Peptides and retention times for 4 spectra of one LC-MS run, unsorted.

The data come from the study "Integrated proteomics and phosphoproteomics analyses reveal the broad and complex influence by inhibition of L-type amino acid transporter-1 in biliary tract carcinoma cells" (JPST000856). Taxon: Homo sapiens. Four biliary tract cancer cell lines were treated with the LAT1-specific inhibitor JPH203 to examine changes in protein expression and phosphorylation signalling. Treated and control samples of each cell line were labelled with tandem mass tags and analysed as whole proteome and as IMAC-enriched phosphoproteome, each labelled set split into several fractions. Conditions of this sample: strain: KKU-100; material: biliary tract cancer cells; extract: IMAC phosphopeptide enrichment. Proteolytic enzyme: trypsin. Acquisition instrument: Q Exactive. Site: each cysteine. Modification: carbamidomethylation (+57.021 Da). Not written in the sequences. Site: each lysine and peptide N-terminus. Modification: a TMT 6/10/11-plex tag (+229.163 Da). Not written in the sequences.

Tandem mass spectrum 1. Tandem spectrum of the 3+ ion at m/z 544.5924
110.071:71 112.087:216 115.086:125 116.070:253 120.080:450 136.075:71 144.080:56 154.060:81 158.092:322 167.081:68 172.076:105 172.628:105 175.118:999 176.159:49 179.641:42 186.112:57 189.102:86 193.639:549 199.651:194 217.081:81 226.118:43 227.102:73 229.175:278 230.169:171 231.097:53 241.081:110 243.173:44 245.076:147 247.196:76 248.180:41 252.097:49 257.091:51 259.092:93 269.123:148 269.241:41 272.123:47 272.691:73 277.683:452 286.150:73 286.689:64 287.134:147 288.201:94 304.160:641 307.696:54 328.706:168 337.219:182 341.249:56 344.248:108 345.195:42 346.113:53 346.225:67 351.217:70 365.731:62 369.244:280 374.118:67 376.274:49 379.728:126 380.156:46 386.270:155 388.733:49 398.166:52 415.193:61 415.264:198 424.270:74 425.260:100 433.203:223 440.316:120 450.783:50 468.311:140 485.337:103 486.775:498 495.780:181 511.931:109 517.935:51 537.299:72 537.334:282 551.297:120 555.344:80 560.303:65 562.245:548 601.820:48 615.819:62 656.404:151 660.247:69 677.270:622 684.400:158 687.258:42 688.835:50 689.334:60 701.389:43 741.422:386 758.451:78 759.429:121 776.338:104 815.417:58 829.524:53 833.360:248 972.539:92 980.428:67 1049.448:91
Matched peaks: y1 +R 175.118; y2 +E 304.160; y3 +E 433.203; y4 +E 562.245; y5 +D 677.270; y6 +V 776.338; y7 +G 833.360; y8 +F 980.428; b1 +R 386.270; b1^2 193.639; b2 +V 485.337; b2^2 243.173; y1-17 158.092; y2-18 286.150; y2-17 287.134; y3-18 415.193; y5-17 660.247; y6-17^2 380.156; y9-98 1049.448; b2-17 468.311; b3-98^2 277.683; b4-98^2 351.217; b5-98 758.451; b5-98^2 379.728; b7-98 972.539; b7-98^2 486.775; b8-98^2 551.297; b9-98^2 615.819; parent-98^3 511.931; DE-28 internal 217.081; EE-28 internal 231.097; EE-18 internal 241.081; DE internal 245.076; EE internal 259.092; GVD internal 272.123; DEE internal 374.118; immonium R-17 112.087; immonium F 120.080; tag ion 230.169
Top hit: RVS(ph)FGVDEEER
Reliability: confident
Alternative assignments: nothing close
RT: 54.8 min

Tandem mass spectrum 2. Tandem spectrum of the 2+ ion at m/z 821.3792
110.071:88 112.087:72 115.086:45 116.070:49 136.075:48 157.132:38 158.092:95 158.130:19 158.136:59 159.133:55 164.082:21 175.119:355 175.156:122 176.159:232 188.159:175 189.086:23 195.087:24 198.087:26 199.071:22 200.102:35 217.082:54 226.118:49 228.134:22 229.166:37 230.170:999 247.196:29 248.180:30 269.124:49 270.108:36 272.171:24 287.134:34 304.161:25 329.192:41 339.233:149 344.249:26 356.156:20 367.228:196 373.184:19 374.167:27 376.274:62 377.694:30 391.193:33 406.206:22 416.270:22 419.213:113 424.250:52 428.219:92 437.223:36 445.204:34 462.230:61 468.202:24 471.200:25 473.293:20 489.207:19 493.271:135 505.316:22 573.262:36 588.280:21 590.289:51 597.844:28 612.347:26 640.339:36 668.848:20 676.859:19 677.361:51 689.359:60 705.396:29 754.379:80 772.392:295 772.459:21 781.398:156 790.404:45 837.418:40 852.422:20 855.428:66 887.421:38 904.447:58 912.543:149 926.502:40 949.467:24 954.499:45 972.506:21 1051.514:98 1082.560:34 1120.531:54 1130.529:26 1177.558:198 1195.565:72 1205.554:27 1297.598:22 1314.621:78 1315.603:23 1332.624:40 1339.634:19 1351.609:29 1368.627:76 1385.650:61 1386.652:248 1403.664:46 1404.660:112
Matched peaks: y1 +R 175.119; y2 +E 304.161; y3 +S 391.193; y4 +A 462.230; y5 +Q 590.289; y6 +V 689.359; y7 +T 790.404; y8 +N 904.447; y9 +F 1051.514; b1 +H 367.228; b2 +G 424.250; y1-17 158.092; y2-17 287.134; y3-18 373.184; y3-17 374.167; y4-17 445.204; y5-17 573.262; y8-17 887.421; y10-98 1120.531; y11-98 1177.558; b3-98 493.271; b4-98 640.339; b5-98 754.379; b6-98 855.428; b6-98^2 428.219; b6-18^2 468.202; b7-98 954.499; b8-98 1082.560; a1 339.233; parent-98^2 772.392; immonium H 110.071; immonium R-17 112.087; tag ion 230.170
Top hit: HGS(ph)FNTVQASER
Reliability: confident
Alternative assignments: nothing close
RT: 40.0 min

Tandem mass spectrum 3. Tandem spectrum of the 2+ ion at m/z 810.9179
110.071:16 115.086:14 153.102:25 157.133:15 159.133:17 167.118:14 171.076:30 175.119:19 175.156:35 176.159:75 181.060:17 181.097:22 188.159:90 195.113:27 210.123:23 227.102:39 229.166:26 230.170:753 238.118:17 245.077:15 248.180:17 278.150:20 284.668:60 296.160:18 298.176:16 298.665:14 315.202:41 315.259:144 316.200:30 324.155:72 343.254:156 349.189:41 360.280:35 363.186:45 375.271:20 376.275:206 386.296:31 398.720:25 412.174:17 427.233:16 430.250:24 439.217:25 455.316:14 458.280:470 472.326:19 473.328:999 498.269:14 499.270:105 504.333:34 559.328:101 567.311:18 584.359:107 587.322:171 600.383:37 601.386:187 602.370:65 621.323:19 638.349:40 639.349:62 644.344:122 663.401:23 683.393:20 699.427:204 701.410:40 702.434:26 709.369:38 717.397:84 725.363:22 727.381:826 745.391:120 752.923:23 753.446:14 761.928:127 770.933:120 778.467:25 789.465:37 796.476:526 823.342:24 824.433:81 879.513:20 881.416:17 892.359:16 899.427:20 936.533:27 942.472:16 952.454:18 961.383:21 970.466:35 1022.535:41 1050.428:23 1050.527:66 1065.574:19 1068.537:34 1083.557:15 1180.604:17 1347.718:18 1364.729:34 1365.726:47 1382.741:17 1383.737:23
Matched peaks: y1 +K 376.275; y2 +P 473.328; y3 +E 602.370; y4 +P 699.427; y5 +P 796.476; b1 +L 343.254; b2 +D 458.280; b3 +E 587.322; b4 +G 644.344; y2-18 455.316; y3-18 584.359; y5-18 778.467; y6-98 879.513; y7-98 936.533; y8-98 1065.574; y9-98 1180.604; b5-98 727.381; b6-98 824.433; b8-98 1050.527; a1 315.259; a3 559.328; parent-98^2 761.928; PP-28 internal 167.118; PP internal 195.113; PE internal 227.102; DE internal 245.077; PPE internal 324.155; tag ion 230.170
Top hit: LDEGT(ph)PPEPK
Reliability: confident
Alternative assignments: nothing close
RT: 55.2 min

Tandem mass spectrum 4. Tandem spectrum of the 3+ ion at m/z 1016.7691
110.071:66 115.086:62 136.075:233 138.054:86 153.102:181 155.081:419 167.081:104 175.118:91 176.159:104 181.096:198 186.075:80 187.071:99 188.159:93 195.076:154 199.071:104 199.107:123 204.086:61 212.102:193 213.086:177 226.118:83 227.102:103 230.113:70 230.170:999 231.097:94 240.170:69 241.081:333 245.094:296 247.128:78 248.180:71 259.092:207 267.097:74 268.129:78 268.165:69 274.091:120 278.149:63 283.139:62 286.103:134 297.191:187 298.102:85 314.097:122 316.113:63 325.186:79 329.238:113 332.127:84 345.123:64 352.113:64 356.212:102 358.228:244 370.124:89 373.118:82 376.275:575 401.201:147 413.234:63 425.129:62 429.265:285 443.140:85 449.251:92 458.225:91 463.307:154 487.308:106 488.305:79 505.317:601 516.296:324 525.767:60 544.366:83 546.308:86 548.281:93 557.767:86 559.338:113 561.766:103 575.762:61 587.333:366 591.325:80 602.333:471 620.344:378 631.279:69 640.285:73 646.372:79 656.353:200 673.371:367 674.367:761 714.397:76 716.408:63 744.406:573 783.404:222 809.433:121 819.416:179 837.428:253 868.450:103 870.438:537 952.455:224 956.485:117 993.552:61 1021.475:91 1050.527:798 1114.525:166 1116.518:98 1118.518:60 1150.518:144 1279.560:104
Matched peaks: y1 +K 376.275; y2 +E 505.317; y3 +D 620.344; y4 +Y 783.404; y5 +S 870.438; y7 +PM(ox) 1114.525; y7^2 557.767; b1 +Q 358.228; b2 +A 429.265; b3 +S 516.296; b4 +A 587.333; b5 +S 674.367; b6 +Y 837.428; b7 +D 952.455; y2-18 487.308; y3-18 602.333; y7-64 1050.527; y7-64^2 525.767; b5-18 656.353; b6-18 819.416; b8-98 1021.475; b9-98 1150.518; b10-98 1279.560; a3 488.305; a4 559.338; a5 646.372; a6 809.433; ASA-18 internal 212.102; ASA internal 230.113; GLP internal 268.165; EEG-18 internal 298.102; EEG internal 316.113; PM(ox)S internal 332.127; immonium Y 136.075; tag ion 230.170
Top hit: QASASYDS(ph)EEEEEGLPM(ox)SYDEK
Reliability: confident
Alternative assignments: nothing close
RT: 64.5 min